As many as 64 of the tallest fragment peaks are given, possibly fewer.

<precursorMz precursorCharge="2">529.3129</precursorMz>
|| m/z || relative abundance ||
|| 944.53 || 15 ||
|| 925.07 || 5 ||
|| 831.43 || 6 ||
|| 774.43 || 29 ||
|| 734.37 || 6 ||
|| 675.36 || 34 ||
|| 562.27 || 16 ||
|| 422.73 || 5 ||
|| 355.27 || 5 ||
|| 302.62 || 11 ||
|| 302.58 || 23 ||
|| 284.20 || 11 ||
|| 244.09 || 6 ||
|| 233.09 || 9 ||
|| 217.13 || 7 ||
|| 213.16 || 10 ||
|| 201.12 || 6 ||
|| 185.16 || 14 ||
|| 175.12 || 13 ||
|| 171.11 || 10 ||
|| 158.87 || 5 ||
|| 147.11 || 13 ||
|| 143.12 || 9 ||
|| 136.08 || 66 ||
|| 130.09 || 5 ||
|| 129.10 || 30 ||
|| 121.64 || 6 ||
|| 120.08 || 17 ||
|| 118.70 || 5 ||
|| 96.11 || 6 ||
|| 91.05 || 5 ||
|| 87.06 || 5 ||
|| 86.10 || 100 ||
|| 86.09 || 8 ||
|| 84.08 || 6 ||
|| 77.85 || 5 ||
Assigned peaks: 86.10 [immonium L/I], 675.36 [y(5)+], 774.43 [y(6)+], 562.27 [y(4)+], 944.53 [y(8)+], 185.16 [internal-IV-CO], 175.12 [y(1)+], 284.20 [b(3)+], 171.11 [b(2)+], 213.16 [internal-IV], 143.12 [a(2)+]
Peptide matches:
  IGIVIQC(cam)VR: 0.99
Chemical formula: C46H84N14O12S | Calculated monoisotopic mass: 1056.6114 Da | Backbone bonds with an ion: 6 of 8 | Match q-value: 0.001 | Organism: Aspergillus brasiliensis | Observed mass: 1056.611 Da

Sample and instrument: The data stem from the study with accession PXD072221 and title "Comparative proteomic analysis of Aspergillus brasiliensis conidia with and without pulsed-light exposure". Sample origin: Aspergillus brasiliensis CBS 101740. Proteins briefly migrated in SDS-PAGE, excised as a single band, cysteines alkylated, trypsin digested; label-free LC-MS/MS on a Q Exactive HF. Sample details: strain: CBS 101740; material: conidia; treatment: untreated control; dose: 0 J/cm2. Digestion enzyme: trypsin. Spectrometer: Q Exactive HF.